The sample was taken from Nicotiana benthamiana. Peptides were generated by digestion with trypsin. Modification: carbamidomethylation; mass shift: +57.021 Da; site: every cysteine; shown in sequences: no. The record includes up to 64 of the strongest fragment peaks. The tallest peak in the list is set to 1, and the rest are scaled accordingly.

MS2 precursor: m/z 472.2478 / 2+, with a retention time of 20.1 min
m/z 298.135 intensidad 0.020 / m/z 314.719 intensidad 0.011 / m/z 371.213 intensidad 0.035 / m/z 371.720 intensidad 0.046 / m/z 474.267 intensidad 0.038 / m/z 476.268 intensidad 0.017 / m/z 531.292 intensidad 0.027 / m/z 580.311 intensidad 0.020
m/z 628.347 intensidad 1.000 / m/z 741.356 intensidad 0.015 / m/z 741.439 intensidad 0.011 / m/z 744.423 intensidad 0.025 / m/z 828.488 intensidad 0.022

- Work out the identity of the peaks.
  474.27 -> y(4), 531.29 -> y(5), 628.35 -> y(6), 741.44 -> y(7), 371.21 -> y(7) 2+, 298.14 -> b(3)-H2O

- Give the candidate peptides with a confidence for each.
  DSLPGMPVK
Reliability: high

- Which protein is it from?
  Proteinase inhibitor (U3MY90), residues 94 to 102.

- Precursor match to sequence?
  With a calculated m/z of 472.2495, the error comes to -3.6 ppm.

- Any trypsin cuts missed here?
  Zero missed sites.

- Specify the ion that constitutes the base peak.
  The m/z 628.347 peak is y(6), meaning the last 6 residues (PGMPVK), charge 1+.